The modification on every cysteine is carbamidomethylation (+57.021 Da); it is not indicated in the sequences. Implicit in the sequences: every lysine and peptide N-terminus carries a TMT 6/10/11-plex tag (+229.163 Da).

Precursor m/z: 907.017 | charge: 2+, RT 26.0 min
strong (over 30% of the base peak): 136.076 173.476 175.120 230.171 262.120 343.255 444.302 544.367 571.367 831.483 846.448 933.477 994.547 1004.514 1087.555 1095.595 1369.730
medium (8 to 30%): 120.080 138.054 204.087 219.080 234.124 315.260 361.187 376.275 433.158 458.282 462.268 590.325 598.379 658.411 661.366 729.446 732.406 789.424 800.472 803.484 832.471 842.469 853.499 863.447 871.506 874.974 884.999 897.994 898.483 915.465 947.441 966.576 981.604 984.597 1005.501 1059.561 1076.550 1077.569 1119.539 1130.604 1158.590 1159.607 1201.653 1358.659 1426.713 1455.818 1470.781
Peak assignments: 175.12 is y1, 1059.56 is y10, 1130.60 is y11, 1201.65 is y12, 1369.73 is y14, 1470.78 is y15, 343.26 is b1, 444.30 is b2, 981.60 is b9, 315.26 is a1, 230.17 is cleaved tag
Peptide candidates:
1) LTPAAAGVAGCELVVR 0.90
Calculated monoisotopic mass: 1812.0130 Da | Explained intensity: 20% | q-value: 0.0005 | Precursor neutral mass: 1812.019 Da | Residues whose order the peaks leave open: P3-A4, G7-A9, G10-V15
Apparently also in the isolation window: LDLPYYTTDDAAM[+15.9949]ASGGAAQTSVR [z=3] - 458.28 is b2, 462.27 is y4, 571.37 is b3, 590.33 is y5, 661.37 is y6, 732.41 is y7, 789.42 is y8, 831.48 is b5, 846.45 is y9, 933.48 is y10, 994.55 is b6, 1004.51 is y11, 1095.60 is b7

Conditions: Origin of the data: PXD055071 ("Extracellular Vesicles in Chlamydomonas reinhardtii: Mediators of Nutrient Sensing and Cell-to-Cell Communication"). The sample material stems from Chlamydomonas reinhardtii. Sample details: material: extracellular vesicles from culture medium. Proteolytic enzyme: trypsin. Which instrument and fragmentation? Orbitrap Fusion and HCD.